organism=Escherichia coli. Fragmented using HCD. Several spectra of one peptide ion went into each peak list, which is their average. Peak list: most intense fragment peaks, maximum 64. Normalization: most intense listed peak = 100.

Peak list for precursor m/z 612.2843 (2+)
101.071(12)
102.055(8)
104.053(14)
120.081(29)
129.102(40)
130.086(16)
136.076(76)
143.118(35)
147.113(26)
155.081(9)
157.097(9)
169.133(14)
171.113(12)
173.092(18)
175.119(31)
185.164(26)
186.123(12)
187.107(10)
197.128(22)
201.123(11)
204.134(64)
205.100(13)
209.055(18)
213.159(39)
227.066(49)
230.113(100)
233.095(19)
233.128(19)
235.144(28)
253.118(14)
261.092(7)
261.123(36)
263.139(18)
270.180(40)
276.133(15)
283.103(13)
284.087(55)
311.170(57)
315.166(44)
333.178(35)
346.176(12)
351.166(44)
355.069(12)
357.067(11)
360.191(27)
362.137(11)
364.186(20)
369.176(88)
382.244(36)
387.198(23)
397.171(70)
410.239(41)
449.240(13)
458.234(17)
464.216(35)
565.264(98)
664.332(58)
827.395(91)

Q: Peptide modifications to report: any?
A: Yes, it carries cyclisation to pyroglutamate on E1.

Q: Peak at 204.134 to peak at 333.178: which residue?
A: Difference 129.044, in line with glutamate (E) (residue mass 129.043).

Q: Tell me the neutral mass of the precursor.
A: The neutral mass is 1222.554 Da, from (m/z − 1.00728) × 2.

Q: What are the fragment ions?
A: y1+ (147.113) | y2+ (204.134) | y3+ (333.178) | y4+ (464.216) | y5+ (565.264) | y6+ (664.332) | y7+ (827.395) | b2+ (227.066) | b3+ (284.087) | b4+ (397.171) | y1-H2O+ (129.102) | y1-NH3+ (130.086) | y2-H2O+ (186.123) | y2-NH3+ (187.107) | y3-H2O+ (315.166) | b2-H2O+ (209.055) | a4+ (369.176) | GI-CO internal (143.118) | GI internal (171.113) | VT internal (201.123) | TM-CO internal (205.100) | TM internal (233.095) | YV-CO internal (235.144) | ME internal (261.092) | YV internal (263.139) | YVT-H2O internal (346.176) | TME internal (362.137) | YVT internal (364.186) | imm(E) (102.055) | imm(M) (104.053) | imm(Y) (136.076)

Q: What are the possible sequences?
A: E(-18.01)DGIYVTMEGK - secure, 99%

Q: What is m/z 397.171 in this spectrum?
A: The peak at m/z 397.171 is assigned to b4+, which represents the first 4 residues (EDGI), charge 1+.

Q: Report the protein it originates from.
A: Dihydrolipoyl dehydrogenase (lpdA, P0A9P0), residues 245 to 255.

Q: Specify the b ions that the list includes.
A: b2, b3 and b4.